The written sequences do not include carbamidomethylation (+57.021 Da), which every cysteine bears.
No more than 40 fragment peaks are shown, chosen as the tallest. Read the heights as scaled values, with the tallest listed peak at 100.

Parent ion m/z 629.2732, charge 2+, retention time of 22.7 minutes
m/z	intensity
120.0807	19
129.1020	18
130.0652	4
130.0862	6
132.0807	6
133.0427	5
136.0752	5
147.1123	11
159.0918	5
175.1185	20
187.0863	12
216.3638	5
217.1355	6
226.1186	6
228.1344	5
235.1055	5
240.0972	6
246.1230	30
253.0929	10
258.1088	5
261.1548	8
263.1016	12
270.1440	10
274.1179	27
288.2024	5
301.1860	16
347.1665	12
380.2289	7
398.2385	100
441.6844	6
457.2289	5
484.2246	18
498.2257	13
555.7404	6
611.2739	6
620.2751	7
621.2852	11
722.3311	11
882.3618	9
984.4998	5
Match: FDLCTHHGDR (very high)
Share of listed intensity explained: 30%
Cleavages seen: 8 of 9
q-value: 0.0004
Protein match: Mucin-2 (Fcgbpl1, E9PVG8)
Protein positions: 2254-2263
Measured neutral mass: 1256.532 Da
Order not shown by the fragments: G8-D9
Ions assigned: 120.0807 is F immonium, 133.0427 is C(cam) immonium, 175.1185 is y1, 235.1055 is a2, 263.1016 is b2, 347.1665 is y3, 441.6844 is y7^2, 484.2246 is y4, 498.2257 is y8^2, 555.7404 is y9^2, 621.2852 is y5, 722.3311 is y6, 882.3618 is y7

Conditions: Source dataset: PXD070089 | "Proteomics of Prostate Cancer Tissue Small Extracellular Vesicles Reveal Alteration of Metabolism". Sample from Mus musculus. Experimental condition: material: prostate tissue small extracellular vesicles; extract: ultracentrifugation with iodixanol density cushion. Protease: trypsin. Instrument: Q Exactive HF (fragmentation by HCD).